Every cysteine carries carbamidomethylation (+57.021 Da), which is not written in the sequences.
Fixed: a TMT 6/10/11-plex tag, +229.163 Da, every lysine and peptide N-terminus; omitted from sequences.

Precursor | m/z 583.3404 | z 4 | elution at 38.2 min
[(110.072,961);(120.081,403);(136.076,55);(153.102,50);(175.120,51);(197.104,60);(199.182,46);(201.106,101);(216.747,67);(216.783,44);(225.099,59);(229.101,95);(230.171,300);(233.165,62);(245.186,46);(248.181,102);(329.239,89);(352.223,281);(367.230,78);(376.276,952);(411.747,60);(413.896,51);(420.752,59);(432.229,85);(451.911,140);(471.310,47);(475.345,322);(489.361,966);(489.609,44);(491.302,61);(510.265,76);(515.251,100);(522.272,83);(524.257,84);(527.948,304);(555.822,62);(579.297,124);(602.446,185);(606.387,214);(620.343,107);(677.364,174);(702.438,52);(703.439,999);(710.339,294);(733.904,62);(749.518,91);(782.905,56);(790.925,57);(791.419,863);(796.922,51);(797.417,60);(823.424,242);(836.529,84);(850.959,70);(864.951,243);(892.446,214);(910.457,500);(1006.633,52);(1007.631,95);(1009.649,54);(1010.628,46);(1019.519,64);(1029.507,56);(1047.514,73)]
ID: HQEKEENLDFIIK
Conf.: 99%
Formula: C97[13C]12H175N22[15N]3O30; Theoretical neutral mass: 2329.3250 Da; Precursor error: +3.2 ppm; Backbone bonds with an ion: 10 of 12; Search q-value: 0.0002; Neutral mass: 2329.332 Da; Residues the ladder does not order: Q2-K4
Assigned peaks: 376.28 -> y_1 | 489.36 -> y_2 | 245.19 -> y_2 2+ | 602.45 -> y_3 | 749.52 -> y_4 | 367.23 -> b_1 | 491.30 -> b_4 2+ | 555.82 -> b_5 2+ | 620.34 -> b_6 2+ | 413.90 -> b_6 3+ | 677.36 -> b_7 2+ | 451.91 -> b_7 3+ | 733.90 -> b_8 2+ | 489.61 -> b_8 3+ | 791.42 -> b_9 2+ | 527.95 -> b_9 3+ | 864.95 -> b_10 2+ | 782.91 -> b_9-NH3 2+ | 110.07 -> H immonium | 120.08 -> F immonium | 230.17 -> tag ion

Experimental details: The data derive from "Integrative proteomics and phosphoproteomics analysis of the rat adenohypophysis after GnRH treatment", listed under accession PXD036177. Taxon: Rattus norvegicus. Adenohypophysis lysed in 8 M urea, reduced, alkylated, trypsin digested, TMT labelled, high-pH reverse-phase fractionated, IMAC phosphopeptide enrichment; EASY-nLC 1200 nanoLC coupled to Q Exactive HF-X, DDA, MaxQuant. Sample conditions: material: adenohypophysis; multiplexed conditions: negative control and GnRH (gonadorelin) treated. The proteins had been digested by trypsin. Fragmented by HCD.